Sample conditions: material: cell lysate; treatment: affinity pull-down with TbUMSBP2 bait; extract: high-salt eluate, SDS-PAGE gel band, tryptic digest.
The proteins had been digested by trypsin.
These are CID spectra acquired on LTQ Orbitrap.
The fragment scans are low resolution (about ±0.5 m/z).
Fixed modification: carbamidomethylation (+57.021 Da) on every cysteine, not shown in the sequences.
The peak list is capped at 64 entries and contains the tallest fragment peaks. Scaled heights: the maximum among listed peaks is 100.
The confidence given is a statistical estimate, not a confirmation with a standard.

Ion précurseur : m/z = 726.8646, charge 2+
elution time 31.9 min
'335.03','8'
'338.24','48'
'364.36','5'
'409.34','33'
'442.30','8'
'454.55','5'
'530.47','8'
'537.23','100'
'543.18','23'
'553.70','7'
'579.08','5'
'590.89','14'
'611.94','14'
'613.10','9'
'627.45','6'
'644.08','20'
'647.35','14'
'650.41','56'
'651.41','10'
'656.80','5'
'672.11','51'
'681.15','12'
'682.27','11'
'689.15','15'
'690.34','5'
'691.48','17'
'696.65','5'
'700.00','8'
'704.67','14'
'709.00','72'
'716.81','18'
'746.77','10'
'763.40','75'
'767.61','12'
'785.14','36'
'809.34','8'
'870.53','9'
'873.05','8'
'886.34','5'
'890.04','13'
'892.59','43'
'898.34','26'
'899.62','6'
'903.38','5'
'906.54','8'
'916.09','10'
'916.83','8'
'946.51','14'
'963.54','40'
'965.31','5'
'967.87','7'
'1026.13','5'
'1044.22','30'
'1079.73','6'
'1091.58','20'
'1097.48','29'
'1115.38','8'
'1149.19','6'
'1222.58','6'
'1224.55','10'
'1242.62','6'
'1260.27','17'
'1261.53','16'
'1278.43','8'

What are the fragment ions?
- y2, 338.24
- y3, 409.34
- y4, 537.23
- b5-H2O, 543.18
- y10(2+), 611.94
- y5, 650.41
- y5+i, 651.41
- y6, 763.40
- y7, 892.59
- b8-H2O, 898.34
- b8-NH3, 899.62
- y8-NH3, 946.51
- y8, 963.54
- y9, 1091.58
- b10-H2O, 1097.48
- b10, 1115.38
- y10, 1222.58
- b11-NH3, 1261.53
- b11, 1278.43

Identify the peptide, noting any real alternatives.
ETMQAELIQAYR
Probability correct: 0.99

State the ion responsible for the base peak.
The identity of the m/z 537.23 peak is y4: the last 4 residues (QAYR), charge 1+.

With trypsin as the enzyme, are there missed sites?
Count: 0.

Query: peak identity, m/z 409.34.
At m/z 409.34: y3, corresponding to the last 3 residues (AYR), charge 1+.

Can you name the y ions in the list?
y2, y3, y4, y5, y6, y7, y8, y9 and y10.